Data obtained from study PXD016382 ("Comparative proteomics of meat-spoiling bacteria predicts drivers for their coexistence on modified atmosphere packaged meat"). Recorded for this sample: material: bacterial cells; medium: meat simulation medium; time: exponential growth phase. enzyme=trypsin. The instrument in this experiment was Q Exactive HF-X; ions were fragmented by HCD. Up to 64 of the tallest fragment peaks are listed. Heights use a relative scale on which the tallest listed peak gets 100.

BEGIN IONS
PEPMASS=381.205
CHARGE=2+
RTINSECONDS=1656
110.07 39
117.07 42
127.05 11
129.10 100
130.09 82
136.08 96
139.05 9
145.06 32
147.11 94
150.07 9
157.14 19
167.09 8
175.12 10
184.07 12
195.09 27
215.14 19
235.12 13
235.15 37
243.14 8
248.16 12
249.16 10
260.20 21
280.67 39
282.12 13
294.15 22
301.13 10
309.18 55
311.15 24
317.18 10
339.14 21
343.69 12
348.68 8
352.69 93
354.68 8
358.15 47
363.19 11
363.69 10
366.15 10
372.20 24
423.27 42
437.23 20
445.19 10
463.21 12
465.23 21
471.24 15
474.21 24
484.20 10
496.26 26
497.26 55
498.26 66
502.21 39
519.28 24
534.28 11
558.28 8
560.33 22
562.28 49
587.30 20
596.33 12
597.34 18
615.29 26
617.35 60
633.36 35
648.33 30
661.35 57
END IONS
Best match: GSGHYLK
Assignment confidence: 0.99
Could also be: none
PTMs: none | Molecular formula: C34H52N10O10 | Explained intensity: 64% | Observed mass: 760.395 Da | Termini: one end was not made by the enzyme | Order not fixed by the main ion series: none
Interpreted peaks:
110.07,H immonium
117.07,a2
127.05,b2-H2O
129.10,y1-H2O
130.09,y1-NH3
136.08,Y immonium
145.06,b2
147.11,y1
167.09,internal GH-CO
184.07,b3-H2O
195.09,internal GH
260.20,y2
280.67,y4 2+
282.12,internal SGH
301.13,internal HY
309.18,y5 2+
311.15,a4
339.14,b4
343.69,y6-H2O 2+
352.69,y6 2+
358.15,internal GHY
372.20,p-H2O 2+
423.27,y3
445.19,internal SGHY
471.24,internal GHYL
474.21,a5
484.20,b5-H2O
502.21,b5
560.33,y4
587.30,a6
615.29,b6
617.35,y5